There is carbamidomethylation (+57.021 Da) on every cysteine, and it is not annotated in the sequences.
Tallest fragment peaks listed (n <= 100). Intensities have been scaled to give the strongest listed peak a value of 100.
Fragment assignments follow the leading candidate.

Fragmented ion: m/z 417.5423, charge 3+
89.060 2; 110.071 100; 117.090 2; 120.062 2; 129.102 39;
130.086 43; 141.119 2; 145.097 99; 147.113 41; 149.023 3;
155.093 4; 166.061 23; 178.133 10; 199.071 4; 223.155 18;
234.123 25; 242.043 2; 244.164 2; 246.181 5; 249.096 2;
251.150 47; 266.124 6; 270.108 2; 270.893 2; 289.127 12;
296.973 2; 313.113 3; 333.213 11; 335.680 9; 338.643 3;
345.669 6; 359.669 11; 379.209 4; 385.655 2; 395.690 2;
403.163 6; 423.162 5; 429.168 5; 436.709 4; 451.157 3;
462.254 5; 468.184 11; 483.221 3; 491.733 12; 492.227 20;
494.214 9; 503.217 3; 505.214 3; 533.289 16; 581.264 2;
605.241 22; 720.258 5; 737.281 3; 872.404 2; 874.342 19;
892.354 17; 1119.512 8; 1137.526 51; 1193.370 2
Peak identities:
| m/z | ion |
|---|---|
| 110.071 | imm H |
| 129.102 | y1-H2O |
| 130.086 | y1-NH3 |
| 147.113 | y1 |
| 223.155 | a2 |
| 246.181 | y2 |
| 251.150 | b2 |
| 266.124 | internal HQ |
| 333.213 | y3 |
| 335.680 | y6^2+ |
| 359.669 | b6^2+ |
| 379.209 | b3 |
| 436.709 | y8^2+ |
| 462.254 | y4 |
| 468.184 | internal HQSD |
| 491.733 | y9-H2O^2+ |
| 492.227 | y9-NH3^2+ |
| 494.214 | b9-H2O^2+ |
| 503.217 | b9^2+ |
| 533.289 | y5 |
| 581.264 | b5 |
| 872.404 | y8 |
| 1119.512 | y10-H2O |
| 1137.526 | y10 |
Assignment: LHQSDHAESVK
Reliability: 99%
Mods: none; Calculated monoisotopic mass: 1249.6051 Da; Share of listed intensity explained: 61%; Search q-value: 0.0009; Measured neutral mass: 1249.605 Da

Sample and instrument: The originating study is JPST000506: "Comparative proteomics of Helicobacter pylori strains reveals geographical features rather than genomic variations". The sample: organism: Helicobacter pylori. The protein sample was treated with trypsin for digestion.